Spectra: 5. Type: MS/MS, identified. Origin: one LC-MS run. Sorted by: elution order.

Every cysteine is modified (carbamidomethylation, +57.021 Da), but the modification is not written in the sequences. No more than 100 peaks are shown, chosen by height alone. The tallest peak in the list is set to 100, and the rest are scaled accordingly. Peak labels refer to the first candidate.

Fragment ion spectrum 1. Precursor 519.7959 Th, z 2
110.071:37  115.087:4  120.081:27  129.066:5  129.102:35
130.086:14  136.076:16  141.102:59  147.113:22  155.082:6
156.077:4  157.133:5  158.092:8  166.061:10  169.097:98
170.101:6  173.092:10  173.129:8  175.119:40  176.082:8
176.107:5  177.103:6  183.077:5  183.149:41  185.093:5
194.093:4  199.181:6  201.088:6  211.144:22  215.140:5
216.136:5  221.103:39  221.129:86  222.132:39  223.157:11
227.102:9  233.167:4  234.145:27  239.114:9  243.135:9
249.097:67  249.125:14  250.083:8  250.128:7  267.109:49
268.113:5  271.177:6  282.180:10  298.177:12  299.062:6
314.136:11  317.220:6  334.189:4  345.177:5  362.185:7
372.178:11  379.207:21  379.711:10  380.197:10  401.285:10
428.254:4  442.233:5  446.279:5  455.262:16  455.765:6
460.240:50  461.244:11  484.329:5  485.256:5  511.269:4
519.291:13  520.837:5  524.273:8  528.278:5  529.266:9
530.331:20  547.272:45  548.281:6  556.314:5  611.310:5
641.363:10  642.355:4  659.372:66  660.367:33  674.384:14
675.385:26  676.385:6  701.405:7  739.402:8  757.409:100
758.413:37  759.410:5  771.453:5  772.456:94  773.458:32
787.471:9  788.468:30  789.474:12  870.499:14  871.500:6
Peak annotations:
y1	147.11
y2	234.15
y4	460.24
y5	547.27
y7	757.41
y7^2	379.21
y8	870.50
b2	169.10
b3	282.18
y1-H2O	129.10
y1-NH3	130.09
y2-H2O	216.14
y3-H2O	345.18
y4-H2O	442.23
y5-H2O	529.27
y7-H2O	739.40
a2	141.10
internal-PLS	298.18
internal-SPE	314.14
internal-PLSPE	524.27
b2 isotope	170.10
y7^2 isotope	379.71
y4 isotope	461.24
y7 isotope	758.41
y7 2nd isotope	759.41
y8 isotope	871.50
Peptide call: APLPLSPESK (confidence 0.99)
Chemical formula: C47H79N11O15; Stretches of unproven order: A1-P2, P4-L5, P7-E8
Likely co-fragmented peptide: EHIEELLR, 2+, precursor 519.78. Ions: y1 175.12, b2 267.11, y3 401.29, y4 530.33, y5 659.37, y6 772.46

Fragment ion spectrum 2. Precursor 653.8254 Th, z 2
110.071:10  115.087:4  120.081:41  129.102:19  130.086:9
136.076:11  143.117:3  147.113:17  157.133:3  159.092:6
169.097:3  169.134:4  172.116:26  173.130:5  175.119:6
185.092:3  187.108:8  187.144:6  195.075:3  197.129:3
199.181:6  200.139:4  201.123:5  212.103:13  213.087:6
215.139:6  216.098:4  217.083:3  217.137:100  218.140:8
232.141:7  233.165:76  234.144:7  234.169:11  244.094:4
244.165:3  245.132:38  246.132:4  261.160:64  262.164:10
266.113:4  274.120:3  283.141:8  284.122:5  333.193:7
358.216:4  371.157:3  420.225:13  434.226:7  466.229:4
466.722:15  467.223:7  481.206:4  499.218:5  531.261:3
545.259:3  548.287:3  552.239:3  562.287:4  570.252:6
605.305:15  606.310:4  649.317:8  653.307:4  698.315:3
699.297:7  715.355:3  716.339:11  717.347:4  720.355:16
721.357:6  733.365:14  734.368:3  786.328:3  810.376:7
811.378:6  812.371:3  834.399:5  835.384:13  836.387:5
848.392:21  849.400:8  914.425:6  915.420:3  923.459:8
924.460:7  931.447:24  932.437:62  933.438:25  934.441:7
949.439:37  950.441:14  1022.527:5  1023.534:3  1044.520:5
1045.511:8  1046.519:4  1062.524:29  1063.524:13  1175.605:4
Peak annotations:
y1	147.11
y2	333.19
y3	420.23
y4	548.29
y5	605.31
y6	733.37
y7	848.39
y8	949.44
y9	1062.52
y10	1175.61
b2	245.13
b3	358.22
y1-H2O	129.10
y1-NH3	130.09
y4-NH3	531.26
y6-H2O	715.36
y6-NH3	716.34
y9-H2O	1044.52
a2	217.14
imm W	159.09
a2 isotope	218.14
y5 isotope	606.31
y6-NH3 isotope	717.35
y6 isotope	734.37
y7 isotope	849.40
y8 isotope	950.44
y9 isotope	1063.52
Peptide call: MLLTDQGQSWK (confidence 0.99)
Chemical formula: C57H91N15O18S; Stretches of unproven order: none
Likely co-fragmented peptide: FLIPNASQAESK, 2+, precursor 652.84. Ions: y2 234.14, b2 261.16, y4 434.23, y5 562.29, y6 649.32, y7 720.36, y8 834.40, y9 931.45

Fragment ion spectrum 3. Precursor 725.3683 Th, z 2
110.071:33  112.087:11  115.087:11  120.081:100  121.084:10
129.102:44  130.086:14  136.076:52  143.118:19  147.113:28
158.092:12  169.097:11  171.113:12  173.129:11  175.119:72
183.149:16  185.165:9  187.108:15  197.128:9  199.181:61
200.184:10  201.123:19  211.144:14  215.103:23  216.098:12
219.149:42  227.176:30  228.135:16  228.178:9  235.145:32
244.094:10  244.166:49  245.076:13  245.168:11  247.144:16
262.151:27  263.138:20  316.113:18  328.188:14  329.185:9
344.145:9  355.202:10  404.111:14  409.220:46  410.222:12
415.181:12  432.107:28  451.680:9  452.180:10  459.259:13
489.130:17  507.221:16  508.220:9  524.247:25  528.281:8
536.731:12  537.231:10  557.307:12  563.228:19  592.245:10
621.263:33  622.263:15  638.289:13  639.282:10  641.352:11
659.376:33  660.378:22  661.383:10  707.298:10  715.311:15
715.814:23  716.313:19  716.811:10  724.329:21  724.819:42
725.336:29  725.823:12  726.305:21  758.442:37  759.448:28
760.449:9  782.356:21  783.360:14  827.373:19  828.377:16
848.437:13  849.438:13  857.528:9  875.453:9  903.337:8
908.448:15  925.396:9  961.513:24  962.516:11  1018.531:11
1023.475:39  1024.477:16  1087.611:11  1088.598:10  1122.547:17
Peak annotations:
y1	175.12
y7	908.45
y8	1023.48
y9	1122.55
b2	215.10
b3	328.19
y1-NH3	158.09
a2	187.11
imm R-NH3	112.09
imm F	120.08
imm F isotope	121.08
y8 isotope	1024.48
Peptide call: VDLVDENFTELR (confidence 0.99)
Chemical formula: C63H100N16O23; Stretches of unproven order: V1-D2, E6-L11

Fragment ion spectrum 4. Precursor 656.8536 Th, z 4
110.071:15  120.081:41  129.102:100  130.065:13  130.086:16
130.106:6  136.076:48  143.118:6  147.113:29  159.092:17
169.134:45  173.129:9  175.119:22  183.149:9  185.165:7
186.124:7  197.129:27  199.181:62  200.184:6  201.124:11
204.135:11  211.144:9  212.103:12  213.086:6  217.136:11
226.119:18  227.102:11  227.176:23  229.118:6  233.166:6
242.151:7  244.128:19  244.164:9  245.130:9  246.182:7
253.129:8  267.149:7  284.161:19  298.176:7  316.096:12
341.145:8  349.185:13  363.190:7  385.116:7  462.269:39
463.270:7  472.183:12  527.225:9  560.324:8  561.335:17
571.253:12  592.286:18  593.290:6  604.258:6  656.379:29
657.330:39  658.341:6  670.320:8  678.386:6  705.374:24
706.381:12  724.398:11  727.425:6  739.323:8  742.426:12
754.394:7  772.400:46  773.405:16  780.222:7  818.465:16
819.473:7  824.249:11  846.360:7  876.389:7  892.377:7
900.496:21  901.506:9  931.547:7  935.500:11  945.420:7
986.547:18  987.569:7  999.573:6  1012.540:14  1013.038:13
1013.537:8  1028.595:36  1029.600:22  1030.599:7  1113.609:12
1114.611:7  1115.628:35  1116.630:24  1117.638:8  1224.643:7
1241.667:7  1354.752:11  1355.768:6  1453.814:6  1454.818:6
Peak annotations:
y1	147.11
y2	246.18
y4	560.32
y6	772.40
y7	900.50
y8	999.57
y9	1113.61
y10	1241.67
y11	1354.75
y12	1453.81
y17^2	1012.54
b2	227.18
y1-H2O	129.10
y1-NH3	130.09
y6-H2O	754.39
y10-NH3	1224.64
a2	199.18
internal-PDQ	341.15
internal-PDQW	527.23
internal-PEMNV	571.25
imm W	159.09
y1-H2O isotope	130.11
a2 isotope	200.18
y6 isotope	773.41
y7 isotope	901.51
y17^2 isotope	1013.04
y17^2 2nd isotope	1013.54
y9 isotope	1114.61
y12 isotope	1454.82
Peptide call: ILMDKPEMNVVLQNVKPDQWVK (confidence 0.99)
Chemical formula: C118H194N30O33S2; Stretches of unproven order: M3-K5, P6-V10, P17-D18, Q19-W20

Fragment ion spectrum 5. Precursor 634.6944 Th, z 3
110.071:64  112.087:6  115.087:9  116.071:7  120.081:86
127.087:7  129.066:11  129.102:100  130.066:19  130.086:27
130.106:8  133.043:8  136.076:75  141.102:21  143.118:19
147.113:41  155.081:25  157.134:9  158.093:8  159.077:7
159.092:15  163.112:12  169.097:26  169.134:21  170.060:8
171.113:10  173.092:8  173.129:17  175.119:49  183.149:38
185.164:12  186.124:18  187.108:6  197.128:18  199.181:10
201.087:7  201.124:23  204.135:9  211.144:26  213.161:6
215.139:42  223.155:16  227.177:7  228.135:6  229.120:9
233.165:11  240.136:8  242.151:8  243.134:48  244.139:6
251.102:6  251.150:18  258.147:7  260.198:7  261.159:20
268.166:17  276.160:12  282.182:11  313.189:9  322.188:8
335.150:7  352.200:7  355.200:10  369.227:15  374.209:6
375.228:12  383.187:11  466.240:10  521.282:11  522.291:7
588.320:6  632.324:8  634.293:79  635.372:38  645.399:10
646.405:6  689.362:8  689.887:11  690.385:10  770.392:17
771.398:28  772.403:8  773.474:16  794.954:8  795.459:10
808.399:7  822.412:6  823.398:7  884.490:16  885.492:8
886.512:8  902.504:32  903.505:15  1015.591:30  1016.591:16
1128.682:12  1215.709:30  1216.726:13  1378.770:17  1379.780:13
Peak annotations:
y1	175.12
y5	645.40
y6	773.47
y7	902.50
y8	1015.59
y9	1128.68
y10	1215.71
y11	1378.77
y11^2	689.89
y13^2	794.95
b2	243.13
y1-NH3	158.09
y7-H2O	884.49
a2	215.14
internal-APL	282.18
internal-PLY	374.21
imm R-NH3	112.09
imm Y	136.08
b2 isotope	244.14
y5 isotope	646.41
y11^2 isotope	690.39
y13^2 isotope	795.46
y7-H2O isotope	885.49
y7 isotope	903.51
y8 isotope	1016.59
y11 isotope	1379.78
Peptide call: IEAPLYSLLEQTQLKR (confidence 0.99)
Chemical formula: C86H144N22O26; Stretches of unproven order: I1-E2, P4-L5, T12-K15

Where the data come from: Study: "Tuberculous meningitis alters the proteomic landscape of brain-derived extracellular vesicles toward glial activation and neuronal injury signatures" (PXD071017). This one is from Oryctolagus cuniculus. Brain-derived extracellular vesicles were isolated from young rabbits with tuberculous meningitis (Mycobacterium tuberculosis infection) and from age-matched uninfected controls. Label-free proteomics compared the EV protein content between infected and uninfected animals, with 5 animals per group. Sample conditions: material: brain-derived extracellular vesicles. Proteins were digested with trypsin. MS instrument: Orbitrap Exploris 240.